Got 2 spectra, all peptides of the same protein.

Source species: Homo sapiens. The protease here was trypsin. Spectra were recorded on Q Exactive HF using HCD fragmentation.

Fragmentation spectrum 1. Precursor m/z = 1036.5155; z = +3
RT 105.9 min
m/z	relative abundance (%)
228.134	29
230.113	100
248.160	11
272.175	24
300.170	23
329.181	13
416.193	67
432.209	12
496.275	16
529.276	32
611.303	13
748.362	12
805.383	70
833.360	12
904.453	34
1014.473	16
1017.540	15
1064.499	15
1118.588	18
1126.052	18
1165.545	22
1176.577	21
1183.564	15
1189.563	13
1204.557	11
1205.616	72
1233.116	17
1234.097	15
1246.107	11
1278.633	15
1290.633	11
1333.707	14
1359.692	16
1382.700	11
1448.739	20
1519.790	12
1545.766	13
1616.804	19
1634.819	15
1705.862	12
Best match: NTQWLLTSGTTEANAWKSTLVGHDTFTK, probability 99%
Annotated peaks:
y_2	248.160
int. TQW	416.193
y_4	496.275
int. TQWL	529.276
y_5	611.303
y_6	748.362
y_7	805.383
y_8	904.453
y_9	1017.540
y_10	1118.588
y_21++	1126.052
y_22++	1176.577
y_11	1205.616
y_23++	1233.116
y_12	1333.707
y_25++	1382.700
y_13	1519.790

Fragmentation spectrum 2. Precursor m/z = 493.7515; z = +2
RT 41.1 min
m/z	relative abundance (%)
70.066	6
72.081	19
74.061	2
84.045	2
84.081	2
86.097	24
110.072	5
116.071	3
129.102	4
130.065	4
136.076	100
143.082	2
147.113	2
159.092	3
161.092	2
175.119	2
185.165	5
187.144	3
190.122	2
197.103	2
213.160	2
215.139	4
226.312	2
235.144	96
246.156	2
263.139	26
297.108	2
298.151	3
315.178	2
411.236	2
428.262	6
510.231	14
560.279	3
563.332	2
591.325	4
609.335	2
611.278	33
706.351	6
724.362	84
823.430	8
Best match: YVLTGRYD, probability 99%
Annotated peaks:
Imm-V	72.081
Imm-T	74.061
Imm-L/I	86.097
Imm-Y	136.076
int. VL-CO	185.165
int. LT-CO	187.144
int. VL	213.160
int. LT	215.139
a_2	235.144
b_2	263.139
y_2	297.108
int. TGR	315.178
int. LTGR	428.262
y_4	510.231
y_5	611.278
y_6-H2O	706.351
y_6	724.362
y_7	823.430

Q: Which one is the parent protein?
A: Streptavidin (P22629, Streptomyces avidinii).

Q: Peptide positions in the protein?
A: YVLTGRYD (78-85), NTQWLLTSGTTEANAWKSTLVGHDTFTK (129-156).

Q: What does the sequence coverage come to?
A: A total of 36 of 183 residues (20%).